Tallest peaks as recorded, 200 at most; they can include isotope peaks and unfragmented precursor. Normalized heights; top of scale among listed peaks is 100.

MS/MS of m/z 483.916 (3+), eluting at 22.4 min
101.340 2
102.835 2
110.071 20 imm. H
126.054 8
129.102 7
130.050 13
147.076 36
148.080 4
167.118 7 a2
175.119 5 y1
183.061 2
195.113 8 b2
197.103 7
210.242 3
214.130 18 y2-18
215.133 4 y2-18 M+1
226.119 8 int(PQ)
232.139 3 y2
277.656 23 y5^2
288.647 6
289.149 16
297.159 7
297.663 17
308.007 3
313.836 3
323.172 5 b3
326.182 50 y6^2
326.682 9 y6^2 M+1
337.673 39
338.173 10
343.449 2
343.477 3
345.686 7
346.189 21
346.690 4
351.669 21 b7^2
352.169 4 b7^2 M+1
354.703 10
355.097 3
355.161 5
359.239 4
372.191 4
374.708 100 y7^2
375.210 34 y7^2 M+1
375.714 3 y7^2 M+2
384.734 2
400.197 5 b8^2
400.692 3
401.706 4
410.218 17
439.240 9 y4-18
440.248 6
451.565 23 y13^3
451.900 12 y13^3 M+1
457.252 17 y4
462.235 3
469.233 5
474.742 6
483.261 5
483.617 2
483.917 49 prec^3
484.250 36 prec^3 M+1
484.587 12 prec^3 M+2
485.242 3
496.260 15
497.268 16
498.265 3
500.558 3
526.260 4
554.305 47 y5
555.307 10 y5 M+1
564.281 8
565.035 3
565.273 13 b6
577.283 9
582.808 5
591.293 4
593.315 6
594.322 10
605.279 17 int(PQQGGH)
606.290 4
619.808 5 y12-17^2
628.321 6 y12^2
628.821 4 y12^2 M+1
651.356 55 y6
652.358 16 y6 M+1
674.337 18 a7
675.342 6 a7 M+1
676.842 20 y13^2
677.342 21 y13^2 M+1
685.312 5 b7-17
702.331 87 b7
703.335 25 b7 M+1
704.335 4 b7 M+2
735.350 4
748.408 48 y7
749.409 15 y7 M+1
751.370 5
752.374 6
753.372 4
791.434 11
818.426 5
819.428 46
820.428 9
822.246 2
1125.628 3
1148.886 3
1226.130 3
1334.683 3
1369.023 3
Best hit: PPQQGGHPPPPQGR [0.99]
Modified residues: none
Formula: C63H96N22O18
Protein's organism: Homo sapiens
Order taken from the database: Q4-G6, P11-Q12

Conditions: The biological source of the sample is Homo sapiens. Fragmentation = HCD.